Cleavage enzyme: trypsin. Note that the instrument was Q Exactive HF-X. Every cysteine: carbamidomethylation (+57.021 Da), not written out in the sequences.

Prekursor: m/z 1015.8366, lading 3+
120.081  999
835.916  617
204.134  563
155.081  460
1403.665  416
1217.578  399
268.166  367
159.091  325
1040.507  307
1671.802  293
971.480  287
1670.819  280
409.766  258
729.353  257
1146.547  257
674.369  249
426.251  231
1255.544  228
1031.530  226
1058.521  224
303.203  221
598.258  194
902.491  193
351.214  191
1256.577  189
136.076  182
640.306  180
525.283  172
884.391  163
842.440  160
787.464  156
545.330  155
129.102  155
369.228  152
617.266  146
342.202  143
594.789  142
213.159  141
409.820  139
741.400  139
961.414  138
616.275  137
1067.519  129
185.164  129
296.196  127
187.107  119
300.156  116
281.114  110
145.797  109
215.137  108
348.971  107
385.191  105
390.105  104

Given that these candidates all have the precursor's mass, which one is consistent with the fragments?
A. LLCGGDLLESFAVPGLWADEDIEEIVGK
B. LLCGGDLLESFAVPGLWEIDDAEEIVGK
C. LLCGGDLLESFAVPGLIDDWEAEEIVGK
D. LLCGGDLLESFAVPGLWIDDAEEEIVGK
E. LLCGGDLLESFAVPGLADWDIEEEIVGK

Option: A; peptide: LLCGGDLLESFAVPGLWADEDIEEIVGK. Matched ions (b and y): 17 for A, 13 for B, 12 for C, 13 for D and 13 for E.

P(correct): 99%
Labelled peaks:
ion	m/z
immonium F	120.08
y15²⁺	835.92
y2	204.13
int(PG)	155.08
y12	1403.67
y11	1217.58
int(AVP)	268.17
immonium W	159.09
b10-H2O	1040.51
b9	971.48
y15	1670.82
b7	729.35
y10	1146.55
y6	674.37
y9	1031.53
b10	1058.52
y3	303.20
b6-H2O	598.26
y8	902.49
int(PGLWAD)	640.31
int(PGLWA)	525.28
b8	842.44
y7	787.46
y5	545.33
y1-H2O	129.10
int(DLL)	342.20
int(IV)	213.16
b6	616.28
int(IV-CO)	185.16
y2-NH3	187.11
int(CGGD)	390.11